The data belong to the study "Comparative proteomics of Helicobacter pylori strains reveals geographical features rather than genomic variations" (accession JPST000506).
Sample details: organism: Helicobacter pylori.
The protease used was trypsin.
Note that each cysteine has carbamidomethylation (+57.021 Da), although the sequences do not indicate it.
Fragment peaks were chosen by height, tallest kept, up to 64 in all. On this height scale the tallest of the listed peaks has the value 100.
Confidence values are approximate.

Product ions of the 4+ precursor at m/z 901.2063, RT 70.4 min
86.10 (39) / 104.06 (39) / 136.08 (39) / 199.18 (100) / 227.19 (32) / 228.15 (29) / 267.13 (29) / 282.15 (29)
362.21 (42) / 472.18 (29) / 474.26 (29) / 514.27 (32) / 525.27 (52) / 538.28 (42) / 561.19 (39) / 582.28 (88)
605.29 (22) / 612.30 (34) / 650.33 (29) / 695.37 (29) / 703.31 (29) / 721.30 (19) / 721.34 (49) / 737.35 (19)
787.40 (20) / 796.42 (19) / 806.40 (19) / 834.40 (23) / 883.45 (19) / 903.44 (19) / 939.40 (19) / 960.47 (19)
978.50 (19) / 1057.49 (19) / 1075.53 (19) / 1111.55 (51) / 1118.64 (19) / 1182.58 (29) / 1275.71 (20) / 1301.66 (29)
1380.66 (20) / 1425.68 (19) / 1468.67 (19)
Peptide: IISMSPPSSGGTHLIQILNVMENADLSTLGYGASK (0.90)
Modifications: none
Fragment ions:
86.10 (39) = ? / 104.06 (39) = ? / 136.08 (39) = ? / 199.18 (100) = a2 / 227.19 (32) = ? / 228.15 (29) = ? / 267.13 (29) = ? / 282.15 (29) = internal-SPP
362.21 (42) = y4 / 472.18 (29) = ? / 474.26 (29) = ? / 514.27 (32) = b5-H2O / 525.27 (52) = y5 / 538.28 (42) = ? / 561.19 (39) = ? / 582.28 (88) = y6
605.29 (22) = ? / 612.30 (34) = ? / 650.33 (29) = ? / 695.37 (29) = y7 / 703.31 (29) = ? / 721.30 (19) = ? / 721.34 (49) = ? / 737.35 (19) = ?
787.40 (20) = ? / 796.42 (19) = y8 / 806.40 (19) = ? / 834.40 (23) = ? / 883.45 (19) = y9 / 903.44 (19) = ? / 939.40 (19) = ? / 960.47 (19) = ?
978.50 (19) = ? / 1057.49 (19) = ? / 1075.53 (19) = ? / 1111.55 (51) = y11 / 1118.64 (19) = ? / 1182.58 (29) = y12 / 1275.71 (20) = ? / 1301.66 (29) = ?
1380.66 (20) = ? / 1425.68 (19) = y14 / 1468.67 (19) = ?